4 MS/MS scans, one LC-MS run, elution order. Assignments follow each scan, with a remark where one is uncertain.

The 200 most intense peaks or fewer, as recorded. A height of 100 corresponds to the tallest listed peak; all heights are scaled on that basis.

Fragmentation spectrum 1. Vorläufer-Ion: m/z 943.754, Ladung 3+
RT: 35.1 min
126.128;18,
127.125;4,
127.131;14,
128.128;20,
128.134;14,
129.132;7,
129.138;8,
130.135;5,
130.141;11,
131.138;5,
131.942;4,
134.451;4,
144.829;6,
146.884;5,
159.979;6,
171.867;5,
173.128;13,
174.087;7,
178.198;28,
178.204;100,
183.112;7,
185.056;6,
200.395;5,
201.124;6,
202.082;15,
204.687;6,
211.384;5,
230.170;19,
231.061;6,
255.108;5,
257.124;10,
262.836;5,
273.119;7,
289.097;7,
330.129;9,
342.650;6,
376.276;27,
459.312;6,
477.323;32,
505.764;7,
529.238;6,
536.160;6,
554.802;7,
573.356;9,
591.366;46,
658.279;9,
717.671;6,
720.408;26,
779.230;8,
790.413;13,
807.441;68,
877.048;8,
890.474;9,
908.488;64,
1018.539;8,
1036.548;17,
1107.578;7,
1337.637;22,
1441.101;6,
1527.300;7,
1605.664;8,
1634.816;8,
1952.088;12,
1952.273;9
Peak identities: 376.276: y1, 477.323: y2, 591.366: y3, 720.408: y4, 807.441: y5, 908.488: y6, 1036.548: y7, 1107.578: y8, 1337.637: y10, 202.082: b2, 273.119: b3, 529.238: b6, 658.279: b7, 459.312: y2-H2O, 573.356: y3-H2O, 790.413: y5-NH3, 890.474: y6-H2O, 1018.539: y7-H2O, 185.056: b2-NH3, 255.108: b3-H2O, 174.087: a2, 173.128: internal VT-CO, 183.112: internal VT-H2O, 201.124: internal VT, 231.061: internal DD, 257.124: internal AGQ, 289.097: internal C[Carbamidomethyl]Q, 330.129: internal VDD, 536.160: internal C[Carbamidomethyl]SC[Carbamidomethyl]Q, 230.170: tag ion, 126.128: reporter ion, 127.125: reporter ion, 127.131: reporter ion, 128.128: reporter ion, 128.134: reporter ion, 129.132: reporter ion, 129.138: reporter ion, 130.135: reporter ion, 130.141: reporter ion, 131.138: reporter ion
Putative IDs:
1. NSAGQAEC[Carbamidomethyl]SC[Carbamidomethyl]QVTVDDAQTSENTK[TMT6plex] (secure)
Elemental formula: C107[13C]4H182N33[15N]O48S2
Explained intensity: 69%
Bond coverage: 13 of 23
Source protein: Myosin light chain kinase, smooth muscle (Mylk, Q6PDN3)
Protein's organism: Mus musculus

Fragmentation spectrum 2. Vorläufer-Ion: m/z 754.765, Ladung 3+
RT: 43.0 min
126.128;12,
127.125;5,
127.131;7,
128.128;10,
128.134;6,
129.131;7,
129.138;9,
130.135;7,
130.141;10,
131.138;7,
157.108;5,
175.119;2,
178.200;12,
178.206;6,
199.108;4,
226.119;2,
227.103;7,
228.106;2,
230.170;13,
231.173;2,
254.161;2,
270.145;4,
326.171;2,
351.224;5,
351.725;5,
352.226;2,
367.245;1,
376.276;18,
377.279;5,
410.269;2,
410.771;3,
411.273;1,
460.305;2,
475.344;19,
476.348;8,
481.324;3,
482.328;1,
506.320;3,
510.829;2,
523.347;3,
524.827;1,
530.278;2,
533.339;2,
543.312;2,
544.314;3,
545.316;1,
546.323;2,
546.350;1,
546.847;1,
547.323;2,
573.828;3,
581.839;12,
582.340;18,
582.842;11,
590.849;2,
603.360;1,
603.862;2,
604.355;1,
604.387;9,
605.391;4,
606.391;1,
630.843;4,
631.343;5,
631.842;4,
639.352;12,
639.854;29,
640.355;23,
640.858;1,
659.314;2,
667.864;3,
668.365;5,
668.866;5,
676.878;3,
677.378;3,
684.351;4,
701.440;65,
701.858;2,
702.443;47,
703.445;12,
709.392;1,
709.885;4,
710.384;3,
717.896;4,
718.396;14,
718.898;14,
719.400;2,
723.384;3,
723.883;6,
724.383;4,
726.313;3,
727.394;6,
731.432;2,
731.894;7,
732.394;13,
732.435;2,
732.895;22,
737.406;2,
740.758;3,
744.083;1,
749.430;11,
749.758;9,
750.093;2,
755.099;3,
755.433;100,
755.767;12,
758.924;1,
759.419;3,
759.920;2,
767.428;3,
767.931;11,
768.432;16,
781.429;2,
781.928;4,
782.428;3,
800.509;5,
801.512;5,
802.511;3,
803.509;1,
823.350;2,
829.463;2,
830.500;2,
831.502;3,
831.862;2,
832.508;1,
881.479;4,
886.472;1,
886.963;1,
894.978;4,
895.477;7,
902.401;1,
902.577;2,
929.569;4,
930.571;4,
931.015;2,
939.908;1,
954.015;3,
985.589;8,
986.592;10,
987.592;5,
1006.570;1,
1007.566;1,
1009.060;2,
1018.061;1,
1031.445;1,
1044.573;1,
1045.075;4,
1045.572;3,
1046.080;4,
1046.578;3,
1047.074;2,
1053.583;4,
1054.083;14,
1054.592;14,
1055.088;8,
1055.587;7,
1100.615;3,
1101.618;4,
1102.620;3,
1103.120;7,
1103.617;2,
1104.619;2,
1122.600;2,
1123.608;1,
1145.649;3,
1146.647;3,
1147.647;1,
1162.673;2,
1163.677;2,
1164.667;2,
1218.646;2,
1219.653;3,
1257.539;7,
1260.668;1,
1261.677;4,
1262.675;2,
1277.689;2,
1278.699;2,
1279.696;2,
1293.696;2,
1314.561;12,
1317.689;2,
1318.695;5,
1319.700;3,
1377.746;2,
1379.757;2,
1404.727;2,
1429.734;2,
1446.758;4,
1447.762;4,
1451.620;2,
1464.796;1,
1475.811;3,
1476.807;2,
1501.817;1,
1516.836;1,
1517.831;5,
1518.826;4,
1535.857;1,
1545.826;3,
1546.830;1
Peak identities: 376.276: y1, 475.344: y2, 604.387: y3, 701.440: y4, 351.224: y4^2, 800.509: y5, 985.589: y7, 1100.615: y8, 1053.583: y17^2, 254.161: b2, 367.245: b3, 523.347: b4, 1162.673: b10, 581.839: b10^2, 1277.689: b11, 639.352: b11^2, 667.864: b12^2, 731.894: b13^2, 781.429: b14^2, 1045.075: y17-NH3^2, 175.119: b3-H2O^2, 506.320: b4-NH3, 731.432: b6-NH3, 830.500: b7-NH3, 929.569: b8-NH3, 1145.649: b10-NH3, 1260.668: b11-NH3, 630.843: b11-NH3^2, 1317.689: b12-NH3, 723.384: b13-NH3^2, 326.171: internal VPE, 230.170: tag ion, 126.128: reporter ion, 127.125: reporter ion, 127.131: reporter ion, 128.128: reporter ion, 128.134: reporter ion, 129.131: reporter ion, 129.138: reporter ion, 130.135: reporter ion, 130.141: reporter ion, 131.138: reporter ion, 231.173: tag ion+i, 351.725: y4^2+i, 352.226: y4^2+2i, 377.279: y1+i, 476.348: y2+i, 605.391: y3+i, 606.391: y3+2i, 631.343: b11-NH3^2+i, 631.842: b11-NH3^2+2i, 702.443: y4+i, 703.445: y4+2i, 930.571: b8-NH3+i, 986.592: y7+i, 987.592: y7+2i, 1045.572: y17-NH3^2+i, 1046.080: y17-NH3^2+2i, 1046.578: y17-NH3^2+3i, 1101.618: y8+i, 1102.620: y8+2i, 1103.617: y8+3i, 1146.647: b10-NH3+i, 1147.647: b10-NH3+2i, 1163.677: b10+i, 1278.699: b11+i, 1279.696: b11+2i
Putative IDs:
1. RPLRPQVVTDDGQVPEVK[TMT6plex] (secure)
Elemental formula: C96[13C]4H169N28[15N]O30
Explained intensity: 40%
Bond coverage: 12 of 17
Source protein: Adipocyte plasma membrane-associated protein (Apmap, Q9D7N9)
Protein's organism: Mus musculus

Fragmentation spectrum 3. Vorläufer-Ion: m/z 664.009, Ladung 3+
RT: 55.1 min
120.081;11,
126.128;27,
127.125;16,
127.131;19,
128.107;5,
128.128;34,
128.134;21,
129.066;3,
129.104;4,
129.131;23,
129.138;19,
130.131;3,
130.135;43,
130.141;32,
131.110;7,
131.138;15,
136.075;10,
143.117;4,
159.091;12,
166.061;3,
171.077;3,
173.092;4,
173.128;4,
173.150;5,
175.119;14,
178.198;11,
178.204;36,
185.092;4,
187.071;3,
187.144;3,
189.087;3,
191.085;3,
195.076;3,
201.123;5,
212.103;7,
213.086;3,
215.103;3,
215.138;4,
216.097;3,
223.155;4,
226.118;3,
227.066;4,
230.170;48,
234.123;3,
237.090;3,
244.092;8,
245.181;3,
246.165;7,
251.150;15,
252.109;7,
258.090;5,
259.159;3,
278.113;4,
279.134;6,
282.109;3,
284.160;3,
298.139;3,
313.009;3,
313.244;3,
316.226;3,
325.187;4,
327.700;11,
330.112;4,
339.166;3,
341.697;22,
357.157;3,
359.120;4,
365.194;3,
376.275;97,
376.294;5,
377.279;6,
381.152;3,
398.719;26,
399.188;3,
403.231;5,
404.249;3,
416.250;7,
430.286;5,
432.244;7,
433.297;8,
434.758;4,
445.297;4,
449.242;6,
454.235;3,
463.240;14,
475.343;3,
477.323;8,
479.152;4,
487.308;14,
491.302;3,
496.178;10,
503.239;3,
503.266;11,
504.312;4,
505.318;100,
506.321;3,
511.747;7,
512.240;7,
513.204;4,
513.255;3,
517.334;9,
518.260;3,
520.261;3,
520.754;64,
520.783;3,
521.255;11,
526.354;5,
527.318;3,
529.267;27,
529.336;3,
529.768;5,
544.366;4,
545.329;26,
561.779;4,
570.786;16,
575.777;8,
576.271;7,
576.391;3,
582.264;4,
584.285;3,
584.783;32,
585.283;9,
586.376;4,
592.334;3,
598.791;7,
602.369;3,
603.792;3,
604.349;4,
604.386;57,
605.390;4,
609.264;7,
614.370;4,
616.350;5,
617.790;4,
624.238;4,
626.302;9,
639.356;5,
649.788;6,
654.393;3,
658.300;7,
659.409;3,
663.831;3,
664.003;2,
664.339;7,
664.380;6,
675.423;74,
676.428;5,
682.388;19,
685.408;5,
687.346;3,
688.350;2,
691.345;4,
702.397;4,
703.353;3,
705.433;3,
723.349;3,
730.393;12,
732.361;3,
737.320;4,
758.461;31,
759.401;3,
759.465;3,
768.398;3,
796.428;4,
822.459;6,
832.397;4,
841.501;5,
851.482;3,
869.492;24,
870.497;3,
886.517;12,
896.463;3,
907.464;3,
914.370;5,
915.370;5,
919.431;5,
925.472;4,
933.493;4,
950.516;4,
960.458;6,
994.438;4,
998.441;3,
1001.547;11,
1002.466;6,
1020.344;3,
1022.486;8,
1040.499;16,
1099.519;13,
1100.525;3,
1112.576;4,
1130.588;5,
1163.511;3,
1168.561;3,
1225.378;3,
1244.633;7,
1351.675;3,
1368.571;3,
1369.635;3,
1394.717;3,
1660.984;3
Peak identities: 376.275: y1, 505.318: y2, 604.386: y3, 675.423: y4, 822.459: y5, 950.516: y6, 723.349: y10^2, 520.261: y11^3, 432.244: b1, 545.329: b2, 682.388: b3, 341.697: b3^2, 796.428: b4, 398.719: b4^2, 925.472: b5, 463.240: b5^2, 1040.499: b6, 520.754: b6^2, 1168.561: b7, 584.783: b7^2, 658.300: b8^2, 487.308: y2-H2O, 586.376: y3-H2O, 758.461: y5-CH4SO, 886.517: y6-CH4SO, 933.493: y6-NH3, 1001.547: y7-CH4SO, 1130.588: y8-CH4SO, 1244.633: y9-CH4SO, 691.345: y10-CH4SO^2, 527.318: b2-H2O, 907.464: b5-H2O, 454.235: b5-H2O^2, 1022.486: b6-H2O, 511.747: b6-H2O^2, 512.240: b6-NH3^2, 575.777: b7-H2O^2, 576.271: b7-NH3^2, 649.788: b8-NH3^2, 404.249: a1, 517.334: a2, 654.393: a3, 216.097: internal NE-CO, 223.155: internal LH-CO, 244.092: internal NE, 251.150: internal LH, 252.109: internal HN, 359.120: internal NED, 365.194: internal LHN, 381.152: internal HNE, 496.178: internal HNED, 159.091: imm(W), 230.170: tag ion, 126.128: reporter ion, 127.125: reporter ion, 127.131: reporter ion, 128.128: reporter ion, 128.134: reporter ion, 129.131: reporter ion, 129.138: reporter ion, 130.131: reporter ion, 130.135: reporter ion, 130.141: reporter ion, 131.138: reporter ion, 377.279: y1+i, 506.321: y2+i, 521.255: b6^2+i, 585.283: b7^2+i, 605.390: y3+i, 676.428: y4+i, 759.465: y5-CH4SO+i
Putative IDs:
1. [TMT6plex]-W[Oxidation]LHNEDQM[Oxidation]AVEK[TMT6plex] (favoured)

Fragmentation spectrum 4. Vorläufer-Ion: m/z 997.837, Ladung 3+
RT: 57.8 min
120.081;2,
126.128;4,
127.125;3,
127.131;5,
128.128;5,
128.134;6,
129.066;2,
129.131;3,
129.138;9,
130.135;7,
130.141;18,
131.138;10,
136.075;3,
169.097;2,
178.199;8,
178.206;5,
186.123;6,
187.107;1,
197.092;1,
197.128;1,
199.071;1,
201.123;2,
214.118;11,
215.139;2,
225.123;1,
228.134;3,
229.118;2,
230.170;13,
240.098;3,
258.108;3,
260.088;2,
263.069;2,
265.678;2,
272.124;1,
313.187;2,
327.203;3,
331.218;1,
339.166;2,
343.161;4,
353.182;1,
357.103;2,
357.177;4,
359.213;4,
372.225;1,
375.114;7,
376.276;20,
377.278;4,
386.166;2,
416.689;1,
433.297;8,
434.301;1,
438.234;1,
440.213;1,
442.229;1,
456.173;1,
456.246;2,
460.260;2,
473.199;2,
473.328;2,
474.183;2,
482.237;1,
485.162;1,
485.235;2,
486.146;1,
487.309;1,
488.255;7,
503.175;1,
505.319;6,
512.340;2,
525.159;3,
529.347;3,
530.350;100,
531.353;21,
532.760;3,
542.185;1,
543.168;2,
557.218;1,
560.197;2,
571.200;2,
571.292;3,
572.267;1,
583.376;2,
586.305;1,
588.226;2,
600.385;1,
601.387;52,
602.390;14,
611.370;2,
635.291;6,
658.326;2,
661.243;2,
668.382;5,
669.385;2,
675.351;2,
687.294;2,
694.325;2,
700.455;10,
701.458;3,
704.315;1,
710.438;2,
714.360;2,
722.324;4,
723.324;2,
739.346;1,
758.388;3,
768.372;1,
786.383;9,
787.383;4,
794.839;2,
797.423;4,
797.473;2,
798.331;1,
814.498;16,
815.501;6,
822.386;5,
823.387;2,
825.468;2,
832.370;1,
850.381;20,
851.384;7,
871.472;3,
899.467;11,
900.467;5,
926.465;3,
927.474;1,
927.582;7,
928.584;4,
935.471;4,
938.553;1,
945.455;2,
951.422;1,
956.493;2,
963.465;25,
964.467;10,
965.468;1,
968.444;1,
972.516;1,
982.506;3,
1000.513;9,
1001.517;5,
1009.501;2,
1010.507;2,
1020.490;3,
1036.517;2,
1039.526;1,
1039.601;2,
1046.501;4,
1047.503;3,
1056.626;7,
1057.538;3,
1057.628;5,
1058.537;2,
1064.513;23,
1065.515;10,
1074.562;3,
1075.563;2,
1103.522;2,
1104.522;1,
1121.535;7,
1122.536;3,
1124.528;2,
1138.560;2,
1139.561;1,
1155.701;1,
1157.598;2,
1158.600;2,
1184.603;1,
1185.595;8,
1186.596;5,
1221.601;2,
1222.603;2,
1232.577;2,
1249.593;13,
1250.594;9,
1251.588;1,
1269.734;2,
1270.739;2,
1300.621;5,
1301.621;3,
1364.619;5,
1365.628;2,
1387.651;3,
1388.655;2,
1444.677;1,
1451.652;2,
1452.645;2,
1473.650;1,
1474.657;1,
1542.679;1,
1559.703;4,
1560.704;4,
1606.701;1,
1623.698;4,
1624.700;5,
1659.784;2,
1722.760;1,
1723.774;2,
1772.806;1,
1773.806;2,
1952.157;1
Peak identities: 376.276: y1, 433.297: y2, 530.350: y3, 265.678: y3^2, 601.387: y4, 700.455: y5, 814.498: y6, 927.582: y7, 1056.626: y8, 1155.701: y9, 1269.734: y10, 359.213: b1, 488.255: b2, 635.291: b3, 722.324: b4, 850.381: b5, 963.465: b6, 1064.513: b7, 1121.535: b8, 1249.593: b9, 1364.619: b10, 1451.652: b11, 1623.698: b13, 1722.760: b14, 512.340: y3-H2O, 583.376: y4-H2O, 797.473: y6-NH3, 1039.601: y8-NH3, 571.292: b3-CH4SO, 658.326: b4-CH4SO, 704.315: b4-H2O, 786.383: b5-CH4SO, 832.370: b5-H2O, 899.467: b6-CH4SO, 945.455: b6-H2O, 1000.513: b7-CH4SO, 1046.501: b7-H2O, 1057.538: b8-CH4SO, 1103.522: b8-H2O, 1185.595: b9-CH4SO, 1232.577: b9-NH3, 1300.621: b10-CH4SO, 1387.651: b11-CH4SO, 1444.677: b12-CH4SO, 1559.703: b13-CH4SO, 1772.806: b15-CH4SO, 331.218: a1, 460.260: a2, 694.325: a4, 822.386: a5, 935.471: a6, 1036.517: a7, 1221.601: a9, 169.097: internal AP, 186.123: internal VN-CO, 197.128: internal LT-H2O, 201.123: internal VE-CO, 214.118: internal VN, 215.139: internal LT, 228.134: internal IN, 229.118: internal VE, 260.088: internal N[Deamidated]SG, 272.124: internal GDV, 313.187: internal VNV, 327.203: internal INV, 339.166: internal EIN-H2O, 343.161: internal NVE, 357.177: internal EIN, 375.114: internal N[Deamidated]SGD, 386.166: internal GDVN, 442.229: internal VNVE, 456.246: internal NVEI, 230.170: tag ion, 126.128: reporter ion, 127.125: reporter ion, 127.131: reporter ion, 128.128: reporter ion, 128.134: reporter ion, 129.131: reporter ion, 129.138: reporter ion, 130.135: reporter ion, 130.141: reporter ion, 131.138: reporter ion, 377.278: y1+i, 434.301: y2+i, 531.353: y3+i, 602.390: y4+i, 701.458: y5+i, 723.324: b4+i, 787.383: b5-CH4SO+i, 815.501: y6+i, 823.387: a5+i, 851.384: b5+i, 900.467: b6-CH4SO+i, 928.584: y7+i, 964.467: b6+i, 965.468: b6+2i, 1001.517: b7-CH4SO+i, 1047.503: b7-H2O+i, 1057.628: y8+i, 1058.537: b8-CH4SO+i, 1065.515: b7+i, 1104.522: b8-H2O+i, 1122.536: b8+i, 1186.596: b9-CH4SO+i, 1222.603: a9+i, 1250.594: b9+i, 1251.588: b9+2i, 1270.739: y10+i, 1301.621: b10-CH4SO+i, 1365.628: b10+i, 1388.655: b11-CH4SO+i, 1452.645: b11+i, 1560.704: b13-CH4SO+i, 1624.700: b13+i, 1723.774: b14+i, 1773.806: b15-CH4SO+i
Putative IDs:
1. [TMT6plex]-EEM[Oxidation]SQLTGQN[Deamidated]SGDVNVEINVAPGK[TMT6plex] (secure)
Elemental formula: C119[13C]8H209N31[15N]2O47S
Explained intensity: 82%
Bond coverage: 22 of 23
Source protein: Keratin, type I cytoskeletal 9 (KRT9, P35527)
Protein's organism: Homo sapiens

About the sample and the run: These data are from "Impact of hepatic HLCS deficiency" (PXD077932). Species sampled: Mus musculus. The sample: run type: fraction series; material: liver; genotype: Hlcs floxed; time: 24 h fasted; tmt mix: eGFP-injected control and iCre-injected Hlcs liver knockout; fraction: 21. Protease: trypsin. Note that the data were acquired on Orbitrap Fusion Lumos with HCD fragmentation.